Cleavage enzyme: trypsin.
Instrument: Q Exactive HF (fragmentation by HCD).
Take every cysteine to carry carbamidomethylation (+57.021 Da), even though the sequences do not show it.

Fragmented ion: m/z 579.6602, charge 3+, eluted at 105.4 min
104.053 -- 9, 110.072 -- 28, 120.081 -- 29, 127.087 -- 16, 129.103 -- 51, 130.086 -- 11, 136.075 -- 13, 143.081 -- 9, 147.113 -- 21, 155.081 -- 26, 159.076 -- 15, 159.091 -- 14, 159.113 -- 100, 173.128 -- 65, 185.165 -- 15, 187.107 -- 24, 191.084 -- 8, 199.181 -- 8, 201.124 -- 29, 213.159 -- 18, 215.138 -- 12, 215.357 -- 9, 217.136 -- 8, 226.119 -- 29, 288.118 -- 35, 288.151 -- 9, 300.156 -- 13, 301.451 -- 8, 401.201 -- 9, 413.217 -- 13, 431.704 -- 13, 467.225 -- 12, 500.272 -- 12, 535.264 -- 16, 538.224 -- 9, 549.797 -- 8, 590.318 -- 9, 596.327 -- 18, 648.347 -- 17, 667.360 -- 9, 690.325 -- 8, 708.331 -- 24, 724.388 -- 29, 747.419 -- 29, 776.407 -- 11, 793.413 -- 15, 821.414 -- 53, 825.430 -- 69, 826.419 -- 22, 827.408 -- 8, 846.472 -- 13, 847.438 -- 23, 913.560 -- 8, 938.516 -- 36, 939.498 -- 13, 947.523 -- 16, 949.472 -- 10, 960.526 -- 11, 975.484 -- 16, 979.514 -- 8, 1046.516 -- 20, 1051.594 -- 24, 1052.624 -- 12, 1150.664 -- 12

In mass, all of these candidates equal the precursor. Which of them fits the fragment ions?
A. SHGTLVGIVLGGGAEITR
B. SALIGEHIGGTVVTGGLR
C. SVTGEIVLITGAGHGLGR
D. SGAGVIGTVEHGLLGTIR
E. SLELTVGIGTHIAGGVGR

C
Totals of matched b and y ions: 0 for A, 2 for B, 10 for C, 0 for D and 1 for E.

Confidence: very strong
Annotated peaks: 110.072: immonium H, 159.113: a2, 187.107: b2, 288.118: internal-TGE, 288.151: b3, 300.156: internal-GEI, 401.201: internal-TGEI, 413.217: y9++, 596.327: y6, 667.360: y7, 724.388: y8, 825.430: y9, 938.516: y10, 1051.594: y11, 1150.664: y12